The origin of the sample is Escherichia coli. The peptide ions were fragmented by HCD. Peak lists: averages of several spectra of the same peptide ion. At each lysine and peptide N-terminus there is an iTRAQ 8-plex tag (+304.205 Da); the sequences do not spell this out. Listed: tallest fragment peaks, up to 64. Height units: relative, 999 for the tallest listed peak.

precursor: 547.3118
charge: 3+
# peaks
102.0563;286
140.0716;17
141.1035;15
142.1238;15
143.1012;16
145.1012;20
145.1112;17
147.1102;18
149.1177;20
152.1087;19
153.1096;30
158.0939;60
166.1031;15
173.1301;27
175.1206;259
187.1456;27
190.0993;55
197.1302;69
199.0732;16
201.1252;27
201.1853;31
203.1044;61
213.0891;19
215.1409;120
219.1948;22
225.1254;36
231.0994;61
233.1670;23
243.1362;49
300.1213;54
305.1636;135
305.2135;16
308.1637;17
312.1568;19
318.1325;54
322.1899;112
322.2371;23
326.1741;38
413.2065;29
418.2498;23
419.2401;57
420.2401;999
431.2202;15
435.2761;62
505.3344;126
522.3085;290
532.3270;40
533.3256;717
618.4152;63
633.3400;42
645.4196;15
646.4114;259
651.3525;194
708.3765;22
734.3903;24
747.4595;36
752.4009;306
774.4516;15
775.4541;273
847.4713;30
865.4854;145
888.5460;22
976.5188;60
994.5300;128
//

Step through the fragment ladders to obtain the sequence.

The precursor m/z of 547.3118 at charge 3+ translates to a neutral mass of 1638.914 Da.

The y ions, taken from the C-terminus, build up from water plus a proton (19.018):
y1 175.1206: +156.1028 = R
y2 322.1899: +147.0693 = F
y3 435.2761: +113.0862 = L/I
y4 522.3085: +87.0324 = S
y5 651.3525: +129.0440 = E
y6 752.4009: +101.0484 = T
y7 865.4854: +113.0845 = L/I
y8 994.5300: +129.0446 = E
Taking the last y ion from MH+ leaves 645.39 = an unread stretch

b ladder, starting at 1.007 for a proton, read from the N-terminus:
b1 420.2401: +419.2328 = D with the terminal +304.21
b2 533.3256: +113.0855 = L/I
b3 646.4114: +113.0858 = L/I
b4 775.4541: +129.0427 = E
b5 888.5460: +113.0919 = L/I

The peptide matched here is DLIELTESLFR; its mass is calculated as 1638.914 Da. The mass differences alone cannot distinguish L from I.

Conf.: 99%
Peak assignments: 102.0563: Imm-E, 158.0939: y1-NH3+, 173.1301: int SL-CO, 175.1206: y1+, 187.1456: int LT-CO, 197.1302: int LT-H2O, 201.1252: int SL, 203.1044: int TE-CO, 213.0891: int TE-H2O, 215.1409: int LT, 225.1254: int IE-H2O, 231.0994: int TE, 243.1362: int IE, 300.1213: int TES-H2O, 305.1636: y2-NH3+, 305.2135: cleaved tag, 318.1325: int TES, 322.1899: y2+, 418.2498: y3-NH3+, 420.2401: b1+, 431.2202: int LTES, 435.2761: y3+, 505.3344: a2+, 522.3085: y4+, 533.3256: b2+, 618.4152: a3+, 633.3400: y5-H2O+, 646.4114: b3+, 651.3525: y5+, 734.3903: y6-H2O+, 747.4595: a4+, 752.4009: y6+, 775.4541: b4+, 847.4713: y7-H2O+, 865.4854: y7+, 888.5460: b5+, 976.5188: y8-H2O+, 994.5300: y8+